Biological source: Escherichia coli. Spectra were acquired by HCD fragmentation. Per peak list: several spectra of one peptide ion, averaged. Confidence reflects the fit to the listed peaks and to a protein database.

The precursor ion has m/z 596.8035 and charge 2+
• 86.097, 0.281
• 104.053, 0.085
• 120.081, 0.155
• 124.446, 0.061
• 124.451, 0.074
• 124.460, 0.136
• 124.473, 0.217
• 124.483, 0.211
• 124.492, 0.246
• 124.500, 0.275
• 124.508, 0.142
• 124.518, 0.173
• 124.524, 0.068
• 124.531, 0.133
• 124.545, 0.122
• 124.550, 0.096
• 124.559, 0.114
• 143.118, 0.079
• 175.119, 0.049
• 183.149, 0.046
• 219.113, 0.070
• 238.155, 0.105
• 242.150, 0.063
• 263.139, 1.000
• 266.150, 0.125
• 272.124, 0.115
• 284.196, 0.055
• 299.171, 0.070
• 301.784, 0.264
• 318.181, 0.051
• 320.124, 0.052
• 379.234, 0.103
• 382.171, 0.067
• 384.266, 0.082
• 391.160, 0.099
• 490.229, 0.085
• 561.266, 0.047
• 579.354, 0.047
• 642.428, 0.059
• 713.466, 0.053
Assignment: VGDFAVAVGNPF [high]
Modifications: none
Molecular formula: C56H81N13O16
Theoretical neutral mass: 1191.5924 Da
Bond coverage: 3 of 11
Source protein: Periplasmic pH-dependent serine endoprotease DegQ (degQ, P39099)
Protein positions: 164-175
Protein's organism: Escherichia coli
Order not fixed by the main ion series: V1-D3, F4-A5, V6-N10, P11-F12
Ions assigned:
m/z 263.14: y2 +PF
m/z 272.12: b3 +VGD
m/z 490.23: b5 +FA
m/z 242.15: AVA internal
m/z 318.18: FAV internal
m/z 320.12: GDF internal
m/z 391.16: GDFA internal
m/z 120.08: imm. F